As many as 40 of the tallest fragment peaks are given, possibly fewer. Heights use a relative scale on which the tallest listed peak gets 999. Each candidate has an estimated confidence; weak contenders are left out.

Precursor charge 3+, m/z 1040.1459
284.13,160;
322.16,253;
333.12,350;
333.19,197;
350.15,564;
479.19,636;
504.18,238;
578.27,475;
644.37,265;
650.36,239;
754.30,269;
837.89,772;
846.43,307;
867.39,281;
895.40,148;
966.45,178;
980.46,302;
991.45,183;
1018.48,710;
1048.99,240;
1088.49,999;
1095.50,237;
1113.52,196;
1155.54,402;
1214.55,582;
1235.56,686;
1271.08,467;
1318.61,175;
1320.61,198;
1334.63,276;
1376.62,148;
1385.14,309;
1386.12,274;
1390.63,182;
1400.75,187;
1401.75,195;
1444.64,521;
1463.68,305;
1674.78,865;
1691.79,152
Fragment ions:
322.16: a2
350.15: b2
479.19: b3
578.27: b4
644.37: y5
837.89: y15^2
846.43: y7
895.40: y16^2
980.46: y18^2
1018.48: y9
1048.99: y19^2
1113.52: y20^2
1155.54: y10
1214.55: y22^2
1271.08: y23^2
1318.61: y11
1320.61: y24^2
1376.62: y25-NH3^2
1385.14: y25^2
1444.64: b12
1674.78: y15
Peptide: FW[+15.9949]EVISDEHGIDPTGTYHGDSDLQLDR, moderate

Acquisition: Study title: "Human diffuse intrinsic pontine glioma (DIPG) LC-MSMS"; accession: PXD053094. The sample under study is from Homo sapiens. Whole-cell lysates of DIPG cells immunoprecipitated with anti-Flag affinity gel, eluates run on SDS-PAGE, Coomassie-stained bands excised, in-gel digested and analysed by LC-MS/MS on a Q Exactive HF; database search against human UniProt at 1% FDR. Sample details: material: anti-Flag immunoprecipitate from whole-cell lysate; extract: Flag affinity pull-down, SDS-PAGE gel bands. Proteins were subjected to digestion with trypsin. MS/MS on Q Exactive HF, fragmentation by HCD.